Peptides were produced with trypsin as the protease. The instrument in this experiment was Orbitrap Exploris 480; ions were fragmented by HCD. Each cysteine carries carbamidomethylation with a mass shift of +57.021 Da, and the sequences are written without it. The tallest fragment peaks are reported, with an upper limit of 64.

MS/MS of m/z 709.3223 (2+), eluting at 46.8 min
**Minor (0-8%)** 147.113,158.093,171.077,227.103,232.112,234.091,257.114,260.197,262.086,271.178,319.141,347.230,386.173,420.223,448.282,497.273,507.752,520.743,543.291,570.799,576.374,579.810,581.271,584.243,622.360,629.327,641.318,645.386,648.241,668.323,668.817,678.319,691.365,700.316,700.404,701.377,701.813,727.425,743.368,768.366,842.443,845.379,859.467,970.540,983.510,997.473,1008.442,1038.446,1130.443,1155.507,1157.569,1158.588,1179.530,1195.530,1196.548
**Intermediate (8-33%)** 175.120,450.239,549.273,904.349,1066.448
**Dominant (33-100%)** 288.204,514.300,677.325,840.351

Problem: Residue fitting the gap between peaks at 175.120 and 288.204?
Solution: Spacing 113.084 -> leucine or isoleucine (L/I), residue mass 113.084.

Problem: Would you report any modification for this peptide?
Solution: Yes, the following: acetylation on the N-terminus and oxidation on M3.

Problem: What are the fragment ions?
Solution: 175.120 = y1, 288.204 = y2, 514.300 = y4, 629.327 = y5, 743.368 = y6, 450.239 = y7^2, 507.752 = y8^2, 581.271 = y9^2, 257.114 = b2, 904.349 = b7, 1130.443 = b9, 158.093 = y1-NH3, 271.178 = y2-NH3, 497.273 = y4-NH3, 997.473 = y8-NH3, 549.273 = y9-CH4SO^2, 840.351 = b7-CH4SO, 1066.448 = b9-CH4SO, 1179.530 = b10-CH4SO, 677.325 = parent-CH4SO^2, 700.316 = parent-H2O^2, 227.103 = int(PE)

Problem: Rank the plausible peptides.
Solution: [Acetyl]-VDM[Oxidation]DRNDPELR, probability 0.99

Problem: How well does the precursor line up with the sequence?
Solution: The m/z should be 709.3224 in theory, so the error is -0.2 ppm.

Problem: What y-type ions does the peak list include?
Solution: y1, y2, y4, y5, y6, y7, y8 and y9.

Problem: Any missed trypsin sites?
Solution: 1 altogether: after R5.

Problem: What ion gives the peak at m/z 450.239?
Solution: At m/z 450.239: y7^2, corresponding to the last 7 residues (RNDPELR), charge 2+.